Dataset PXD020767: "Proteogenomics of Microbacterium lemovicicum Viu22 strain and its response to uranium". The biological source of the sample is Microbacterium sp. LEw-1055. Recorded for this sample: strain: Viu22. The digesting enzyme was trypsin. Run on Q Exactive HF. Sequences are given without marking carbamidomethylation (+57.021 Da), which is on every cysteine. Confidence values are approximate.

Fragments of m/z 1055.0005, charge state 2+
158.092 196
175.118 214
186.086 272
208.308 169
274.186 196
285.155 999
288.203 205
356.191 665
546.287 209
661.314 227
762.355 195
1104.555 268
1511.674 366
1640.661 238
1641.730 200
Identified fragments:
175.118 y1
288.203 y2
546.287 y4
661.314 y5
762.355 y6
1104.555 y9
1511.674 y12
285.155 b3
356.191 b4
158.092 y1-NH3
186.086 internal NA
Proposed sequence: AVNALEEDYTQLTDEELR (confidence 99%)
Modified residues: none
Intensity explained: 83%
Observed mass: 2107.986 Da
Order not shown by the fragments: A1-N3, L5-E6, E7-Y9, T10-L12